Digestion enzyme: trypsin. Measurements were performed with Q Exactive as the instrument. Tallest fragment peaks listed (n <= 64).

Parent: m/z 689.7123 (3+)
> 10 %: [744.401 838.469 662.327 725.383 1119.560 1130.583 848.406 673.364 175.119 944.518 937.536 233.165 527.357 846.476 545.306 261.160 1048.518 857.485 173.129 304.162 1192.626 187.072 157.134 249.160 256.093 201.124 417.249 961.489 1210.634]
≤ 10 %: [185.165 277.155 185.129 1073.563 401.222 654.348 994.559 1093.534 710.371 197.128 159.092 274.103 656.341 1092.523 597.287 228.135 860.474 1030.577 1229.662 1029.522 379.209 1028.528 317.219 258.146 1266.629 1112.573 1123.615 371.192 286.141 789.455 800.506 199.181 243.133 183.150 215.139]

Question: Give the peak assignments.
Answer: y1 +R (175.119), y2 +E (304.162), y3 +L (417.249), y4 +Q (545.306), y5 +Q (673.364), y6 +A (744.401), y7 +I (857.485), y8 +S (944.518), y9 +E (1073.563), y10 +G (1130.583), y11 +V (1229.662), b6 (654.348), b7 +A (725.383), b8 +L (838.469), b9 +V (937.536), b10 +G (994.559), b12 +ES (1210.634), y5-NH3 (656.341), y10-H2O (1112.573), b12-H2O (1192.626), internal-AL-CO (157.134), internal-SI-CO (173.129), internal-AL (185.129), internal-DA (187.072), internal-SI (201.124), internal-EL-CO (215.139), internal-EL (243.133), internal-GES-H2O (256.093), internal-GES (274.103), internal-VGE (286.141), internal-QLE (371.192), internal-PELDAA (597.287)

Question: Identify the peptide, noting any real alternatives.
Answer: KPELDAALVGESIAQQLER [99%]

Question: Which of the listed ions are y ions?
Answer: y1, y2, y3, y4, y5, y6, y7, y8, y9, y10 and y11.